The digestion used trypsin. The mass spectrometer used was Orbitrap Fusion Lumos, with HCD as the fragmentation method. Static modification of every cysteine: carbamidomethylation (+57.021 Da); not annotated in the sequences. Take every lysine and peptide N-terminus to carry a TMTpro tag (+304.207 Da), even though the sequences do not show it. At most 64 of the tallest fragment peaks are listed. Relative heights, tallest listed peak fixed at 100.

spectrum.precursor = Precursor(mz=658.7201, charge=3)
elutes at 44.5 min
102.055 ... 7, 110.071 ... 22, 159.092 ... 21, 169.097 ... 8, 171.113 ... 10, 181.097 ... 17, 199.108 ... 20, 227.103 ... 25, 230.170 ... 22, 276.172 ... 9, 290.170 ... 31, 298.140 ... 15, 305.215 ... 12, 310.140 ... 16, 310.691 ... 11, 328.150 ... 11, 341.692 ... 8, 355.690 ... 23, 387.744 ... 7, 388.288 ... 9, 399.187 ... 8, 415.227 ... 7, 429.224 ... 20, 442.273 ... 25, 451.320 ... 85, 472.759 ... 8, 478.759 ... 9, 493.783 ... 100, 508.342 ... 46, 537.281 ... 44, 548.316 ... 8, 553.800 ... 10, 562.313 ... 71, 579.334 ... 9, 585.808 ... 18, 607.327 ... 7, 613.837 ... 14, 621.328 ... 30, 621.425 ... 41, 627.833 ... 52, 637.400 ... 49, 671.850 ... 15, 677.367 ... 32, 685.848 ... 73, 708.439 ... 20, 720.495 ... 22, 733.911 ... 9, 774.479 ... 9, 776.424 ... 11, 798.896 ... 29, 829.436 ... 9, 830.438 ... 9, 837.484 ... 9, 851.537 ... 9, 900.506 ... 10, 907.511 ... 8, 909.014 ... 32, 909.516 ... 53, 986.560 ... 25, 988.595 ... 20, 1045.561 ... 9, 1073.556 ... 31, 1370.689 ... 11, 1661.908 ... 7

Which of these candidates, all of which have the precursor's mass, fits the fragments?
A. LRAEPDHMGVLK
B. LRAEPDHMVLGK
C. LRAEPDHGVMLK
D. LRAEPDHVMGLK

The peptide is LRAEPDHMVLGK (B). Matched b and y ions: 10 for A, 14 for B, 8 for C and 10 for D.

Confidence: confident, 99%
Interpreted peaks: 102.055 immonium E, 110.071 immonium H, 298.140 int. AEP, 305.215 tag ion, 387.744 b4++, 451.320 y1+, 493.783 b6++, 508.342 y2+, 553.800 b7-NH3++, 562.313 b7++, 621.425 y3+, 627.833 b8++, 677.367 b9++, 720.495 y4+, 733.911 b10++, 774.479 b4+, 851.537 y5+, 986.560 b6+, 988.595 y6+
Probable second peptide in the scan: RGEEPAEPAEPEPTEAWK, charge 4, m/z 658.59; its peaks: 637.400 y2+, 708.439 y3+, 776.424 b4+, 837.484 y4+, 1073.556 b7+, 1370.689 b10+